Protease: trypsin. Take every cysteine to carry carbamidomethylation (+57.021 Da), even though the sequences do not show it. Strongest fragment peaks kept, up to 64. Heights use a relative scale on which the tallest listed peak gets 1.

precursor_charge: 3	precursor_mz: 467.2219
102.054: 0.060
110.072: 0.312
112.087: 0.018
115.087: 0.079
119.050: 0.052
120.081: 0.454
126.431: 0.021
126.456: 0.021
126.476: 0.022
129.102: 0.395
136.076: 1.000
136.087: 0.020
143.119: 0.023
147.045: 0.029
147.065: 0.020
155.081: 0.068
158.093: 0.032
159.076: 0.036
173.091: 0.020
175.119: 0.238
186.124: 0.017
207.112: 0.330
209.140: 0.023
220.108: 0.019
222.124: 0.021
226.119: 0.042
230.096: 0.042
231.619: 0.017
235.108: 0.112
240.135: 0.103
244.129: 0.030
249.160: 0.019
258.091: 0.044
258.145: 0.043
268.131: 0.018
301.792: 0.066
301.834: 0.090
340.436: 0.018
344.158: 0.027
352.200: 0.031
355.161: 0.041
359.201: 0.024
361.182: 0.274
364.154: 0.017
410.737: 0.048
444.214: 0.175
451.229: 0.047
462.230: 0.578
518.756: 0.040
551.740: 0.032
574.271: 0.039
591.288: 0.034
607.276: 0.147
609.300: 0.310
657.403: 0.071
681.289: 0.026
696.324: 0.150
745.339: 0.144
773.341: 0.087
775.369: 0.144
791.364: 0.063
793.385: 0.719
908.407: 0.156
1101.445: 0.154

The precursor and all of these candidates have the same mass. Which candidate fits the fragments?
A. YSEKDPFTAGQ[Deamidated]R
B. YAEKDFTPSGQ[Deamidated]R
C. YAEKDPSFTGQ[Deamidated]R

Answer: C
Matched b and y ions: 2 for A, 8 for B and 13 for C.

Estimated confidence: near certain, 98%
Matched peaks: 102.054 imm(E) | 112.087 imm(R-NH3) | 120.081 imm(F) | 136.076 imm(Y) | 158.093 y1-NH3 | 159.076 internal TG | 175.119 y1 | 207.112 a2 | 231.619 y4²⁺ | 235.108 b2 | 240.135 internal EK-H2O | 244.129 internal KD | 258.145 internal EK | 344.158 y3-NH3 | 361.182 y3 | 364.154 b3 | 444.214 y4-H2O | 462.230 y4 | 518.756 y9²⁺ | 574.271 y10-H2O²⁺ | 591.288 y5-H2O | 607.276 b5 | 609.300 y5 | 696.324 y6 | 773.341 b7-H2O | 775.369 y7-H2O | 791.364 b7 | 793.385 y7 | 908.407 y8